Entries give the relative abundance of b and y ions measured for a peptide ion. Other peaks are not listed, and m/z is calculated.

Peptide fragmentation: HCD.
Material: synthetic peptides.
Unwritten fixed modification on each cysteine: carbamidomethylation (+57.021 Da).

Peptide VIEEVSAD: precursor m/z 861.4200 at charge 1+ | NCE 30
205.082	8	y2
213.160	48	b2
292.114	12	y3
342.202	40	b3
391.182	10	y4
471.245	100	b4
520.225	3	y5
570.313	14	b5
657.345	6	b6

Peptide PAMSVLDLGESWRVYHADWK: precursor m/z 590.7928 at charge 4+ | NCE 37
147.113	32	y1
169.097	66	b2
300.138	41	b3
333.192	100	y2
387.170	39	b4
448.219	22	y3
486.238	29	b5
519.256	21	y4
599.322	9	b6
630.817	3	y9(2+)
638.317	6	b17(3+)
656.315	12	y5
674.333	16	y10(2+)
714.349	33	b7
731.358	3	y18(3+)
738.855	8	y11(2+)
767.365	53	y12(2+)
819.378	8	y6
823.907	19	y13(2+)
881.421	21	y14(2+)
918.447	4	y7
937.963	6	y15(2+)
987.497	5	y16(2+)
1031.013	3	y17(2+)
1074.548	3	y8
1107.526	3	b19(2+)
1286.609	3	b12

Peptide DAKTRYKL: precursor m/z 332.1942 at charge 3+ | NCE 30
132.102	40	y1
187.071	17	b2
260.197	9	y2
286.661	7	b5(2+)
340.708	61	y5(2+)
404.756	100	y6(2+)
432.240	13	b7(2+)
440.274	28	y7(2+)
579.361	13	y4
680.409	89	y5
808.504	7	y6